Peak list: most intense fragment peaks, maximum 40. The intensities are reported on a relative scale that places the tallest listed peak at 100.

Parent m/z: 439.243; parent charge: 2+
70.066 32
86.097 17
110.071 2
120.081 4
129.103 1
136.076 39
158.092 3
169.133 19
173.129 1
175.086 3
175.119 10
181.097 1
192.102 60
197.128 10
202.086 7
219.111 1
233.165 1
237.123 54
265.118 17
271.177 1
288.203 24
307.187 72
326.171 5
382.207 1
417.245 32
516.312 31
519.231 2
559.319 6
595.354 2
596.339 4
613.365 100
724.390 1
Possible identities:
1) YTPVELR (confidence 99%)
Modified residues: none
Calculated mass: 876.4705 Da
From protein: Protein kinase domain-containing protein (SMACR_02970, A0A8S9A330)
Species: Sordaria macrospora
Observed mass: 876.471 Da
Marked peaks:
imm(P) 70.07
imm(L/I) 86.10
imm(Y) 136.08
y1-NH3 158.09
internal PV-CO 169.13
y1 175.12
internal PV 197.13
a2 237.12
b2 265.12
y2-NH3 271.18
y2 288.20
y5++ 307.19
internal PVE 326.17
y3 417.25
y4 516.31
y5-H2O 595.35
y5-NH3 596.34
y5 613.37

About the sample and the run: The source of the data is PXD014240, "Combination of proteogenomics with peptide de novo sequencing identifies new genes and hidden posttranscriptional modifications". This one is from Sordaria macrospora. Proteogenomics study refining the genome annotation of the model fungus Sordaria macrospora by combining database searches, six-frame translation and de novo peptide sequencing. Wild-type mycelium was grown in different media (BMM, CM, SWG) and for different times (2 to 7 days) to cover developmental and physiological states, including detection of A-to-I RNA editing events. Digestion protease: trypsin.